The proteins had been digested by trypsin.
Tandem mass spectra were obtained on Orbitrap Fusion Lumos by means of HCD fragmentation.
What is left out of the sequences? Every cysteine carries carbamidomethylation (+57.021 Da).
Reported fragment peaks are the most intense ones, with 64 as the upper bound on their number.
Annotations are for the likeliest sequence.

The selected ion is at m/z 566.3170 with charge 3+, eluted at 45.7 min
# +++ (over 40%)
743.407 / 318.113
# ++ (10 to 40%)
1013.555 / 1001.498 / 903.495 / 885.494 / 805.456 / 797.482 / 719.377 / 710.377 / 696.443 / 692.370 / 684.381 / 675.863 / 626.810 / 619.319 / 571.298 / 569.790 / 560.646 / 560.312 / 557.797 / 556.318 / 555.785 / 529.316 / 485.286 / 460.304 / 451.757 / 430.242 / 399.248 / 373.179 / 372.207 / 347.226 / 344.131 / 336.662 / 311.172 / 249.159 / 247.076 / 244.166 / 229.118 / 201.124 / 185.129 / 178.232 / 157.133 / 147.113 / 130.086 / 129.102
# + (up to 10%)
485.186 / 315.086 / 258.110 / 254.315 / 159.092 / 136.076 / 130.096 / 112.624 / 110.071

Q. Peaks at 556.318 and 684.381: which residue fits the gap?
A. Here the gap is 128.063, a match for glutamine (Q) with its residue mass of 128.059.

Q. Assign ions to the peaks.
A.
m/z 147.113: y1
m/z 347.226: y3
m/z 696.443: y6
m/z 797.482: y7
m/z 399.248: y7++
m/z 1013.555: y9
m/z 485.286: b5
m/z 556.318: b6
m/z 684.381: b7
m/z 1001.498: b10
m/z 569.790: b11++
m/z 619.319: b12++
m/z 675.863: b13++
m/z 719.377: b14++
m/z 129.102: y1-H2O
m/z 130.086: y1-NH3
m/z 710.377: b14-H2O++
m/z 560.312: parent-H2O+++
m/z 560.646: parent-NH3+++
m/z 110.071: imm H

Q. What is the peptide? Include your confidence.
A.
  ARGSIAQSETHVLSIK - 99%

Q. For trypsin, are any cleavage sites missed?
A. The number of missed sites is 1: after R2.

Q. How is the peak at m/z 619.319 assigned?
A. Peak m/z 619.319 -> b12++: the first 12 residues (ARGSIAQSETHV), charge 2+.